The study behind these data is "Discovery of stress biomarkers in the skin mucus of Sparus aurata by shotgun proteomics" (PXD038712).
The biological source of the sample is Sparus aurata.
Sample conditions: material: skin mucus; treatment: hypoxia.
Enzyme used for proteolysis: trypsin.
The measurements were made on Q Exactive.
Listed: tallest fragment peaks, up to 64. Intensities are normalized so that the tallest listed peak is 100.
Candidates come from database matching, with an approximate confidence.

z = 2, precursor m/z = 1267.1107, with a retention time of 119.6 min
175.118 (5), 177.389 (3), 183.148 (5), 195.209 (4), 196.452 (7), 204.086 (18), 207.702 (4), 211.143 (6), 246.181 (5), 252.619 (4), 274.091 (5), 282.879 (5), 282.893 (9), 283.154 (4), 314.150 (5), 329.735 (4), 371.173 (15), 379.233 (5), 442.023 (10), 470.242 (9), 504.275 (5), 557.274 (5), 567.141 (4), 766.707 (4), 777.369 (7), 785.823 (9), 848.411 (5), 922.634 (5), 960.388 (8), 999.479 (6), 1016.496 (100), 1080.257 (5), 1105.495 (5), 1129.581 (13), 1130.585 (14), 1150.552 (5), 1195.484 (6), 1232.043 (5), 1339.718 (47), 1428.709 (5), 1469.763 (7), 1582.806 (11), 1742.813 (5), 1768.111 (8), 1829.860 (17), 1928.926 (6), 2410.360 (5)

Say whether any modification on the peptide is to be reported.
Yes, record carbamidomethylation on C5 and carbamidomethylation on C8.

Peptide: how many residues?
Its length is 23 residues.

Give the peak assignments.
y1 +R (175.118), y4 +ETV (504.275), y7 +GSE (777.369), y8 +A (848.411), y10 +PA (1016.496), y11 +I (1129.581), y13 +PI (1339.718), y15 +NE (1582.806), y16 +C[Carbamidomethyl] (1742.813), y17 +S (1829.860), y18 +V (1928.926), y10-NH3 (999.479), b3-H2O (314.150), PL-CO internal (183.148), PL internal (211.143), PLC[Carbamidomethyl] internal (371.173), PLC[Carbamidomethyl]V internal (470.242), PLC[Carbamidomethyl]VS internal (557.274), y11 M+1 (1130.585)

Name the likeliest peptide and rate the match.
FSPLC[Carbamidomethyl]VSC[Carbamidomethyl]NEPIIPAAGSEETVR, 99%

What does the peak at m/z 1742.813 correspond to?
m/z 1742.813 is y16: the last 16 residues (CNEPIIPAAGSEETVR), charge 1+.

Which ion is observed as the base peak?
The annotation at m/z 1016.496 is y10, which stands for the last 10 residues (PAAGSEETVR), charge 1+.

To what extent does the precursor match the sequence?
Theoretical m/z = 1267.1067, thus error = +3.2 ppm.

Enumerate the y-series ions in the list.
y1, y4, y7, y8, y10, y11, y13, y15, y16, y17 and y18.